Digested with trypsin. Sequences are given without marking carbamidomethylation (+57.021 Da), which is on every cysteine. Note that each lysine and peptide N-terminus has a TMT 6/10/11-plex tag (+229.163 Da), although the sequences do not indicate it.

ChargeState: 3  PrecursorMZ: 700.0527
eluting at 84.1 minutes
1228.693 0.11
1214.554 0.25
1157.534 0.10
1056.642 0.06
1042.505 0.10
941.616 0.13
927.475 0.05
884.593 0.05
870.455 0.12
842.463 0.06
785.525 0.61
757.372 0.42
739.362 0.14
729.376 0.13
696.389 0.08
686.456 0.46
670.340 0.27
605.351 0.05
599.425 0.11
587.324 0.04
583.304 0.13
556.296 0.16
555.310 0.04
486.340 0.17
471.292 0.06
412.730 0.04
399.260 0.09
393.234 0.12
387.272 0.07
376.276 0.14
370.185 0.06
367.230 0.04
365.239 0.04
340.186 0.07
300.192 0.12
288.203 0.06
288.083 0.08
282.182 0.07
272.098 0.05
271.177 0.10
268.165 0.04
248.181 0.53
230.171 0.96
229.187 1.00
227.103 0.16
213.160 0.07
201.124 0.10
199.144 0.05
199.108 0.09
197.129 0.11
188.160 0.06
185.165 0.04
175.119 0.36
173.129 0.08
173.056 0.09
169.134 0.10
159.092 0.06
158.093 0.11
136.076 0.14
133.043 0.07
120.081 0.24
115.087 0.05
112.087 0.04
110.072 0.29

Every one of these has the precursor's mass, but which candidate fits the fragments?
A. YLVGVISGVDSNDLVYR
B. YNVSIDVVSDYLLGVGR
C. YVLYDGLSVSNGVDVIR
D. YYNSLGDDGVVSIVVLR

D, which is YYNSLGDDGVVSIVVLR. Matched b and y ions per candidate: 2 for A, 2 for B, 4 for C and 20 for D.

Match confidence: 0.99
Ion assignments: 230.171 intact tag | 785.525 y7+ | 686.456 y6+ | 757.372 b4+ | 175.119 y1+ | 670.340 b3+ | 1214.554 b9+ | 486.340 y4+ | 556.296 b2+ | 136.076 Y immonium | 739.362 b4-H2O+ | 941.616 y9+ | 729.376 a4+ | 300.192 VSI internal | 393.234 b1+ | 870.455 b5+ | 1228.693 y12+ | 158.093 y1-NH3+ | 599.425 y5+ | 1042.505 b7+ | 1157.534 b8+ | 271.177 y2-NH3+ | 201.124 SL internal | 399.260 VVSI internal | 173.056 GD internal | 288.083 GDD internal | 173.129 SL-CO internal | 282.182 VSI-H2O internal | 213.160 IV internal | 387.272 y3+ | 288.203 y2+ | 1056.642 y10+ | 842.463 a5+ | 199.144 VV internal | 884.593 y8+ | 927.475 b6+ | 185.165 IV-CO internal | 365.239 a1+ | 112.087 R-NH3 immonium